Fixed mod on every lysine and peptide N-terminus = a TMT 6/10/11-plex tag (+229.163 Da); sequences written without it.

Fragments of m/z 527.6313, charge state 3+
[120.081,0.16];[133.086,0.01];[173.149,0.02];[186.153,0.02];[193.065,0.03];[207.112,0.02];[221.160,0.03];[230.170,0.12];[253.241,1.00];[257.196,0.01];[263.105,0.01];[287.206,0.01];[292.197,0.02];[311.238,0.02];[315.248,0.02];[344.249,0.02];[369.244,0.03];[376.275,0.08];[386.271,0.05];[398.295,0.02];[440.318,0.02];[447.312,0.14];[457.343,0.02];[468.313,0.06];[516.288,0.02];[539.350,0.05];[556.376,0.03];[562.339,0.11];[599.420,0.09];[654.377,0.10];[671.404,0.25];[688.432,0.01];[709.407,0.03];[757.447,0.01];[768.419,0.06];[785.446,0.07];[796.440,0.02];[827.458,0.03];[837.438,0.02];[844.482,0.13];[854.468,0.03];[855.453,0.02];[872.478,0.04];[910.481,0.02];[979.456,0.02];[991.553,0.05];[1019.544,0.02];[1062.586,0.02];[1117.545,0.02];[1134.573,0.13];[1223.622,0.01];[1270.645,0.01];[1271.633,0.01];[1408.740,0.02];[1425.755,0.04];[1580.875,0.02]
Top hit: RVADNSFDAK
Conf.: near certain, 99%
Modifications: only the fixed ones
Elemental formula: C63[13C]8H115N17[15N]2O21
Error: -0.2 ppm
Backbone bonds with an ion: 8 of 9
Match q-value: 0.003
From protein: Nucleolar and coiled-body phosphoprotein 1 (NOLC1, Q14978)
Neutral mass: 1579.872 Da
Identified fragments:
120.081 imm. F
230.170 tag ion
263.105 int. FD
376.275 y1
386.271 b1
447.312 y2
457.343 a2
468.313 b2-17
539.350 b3-17
556.376 b3
562.339 y3
654.377 b4-17
671.404 b4
709.407 y4
757.447 a5
768.419 b5-17
785.446 b5
796.440 y5
844.482 a6
854.468 b6-18
855.453 b6-17
872.478 b6
910.481 y6
991.553 a7
1019.544 b7
1117.545 b8-17
1134.573 b8
1580.875 p

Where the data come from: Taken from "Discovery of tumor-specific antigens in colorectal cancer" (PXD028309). Biological source: Homo sapiens. Recorded for this sample: material: colon tissue (tumor and matched normal adjacent tissue); clinical group: colorectal cancer patient; extract: MHC class I immunoprecipitation (W6/32); tmt channels: normal adjacent tissue (126) and tumor (127N). Protein cleavage by trypsin. Instrument used: Orbitrap Exploris 480.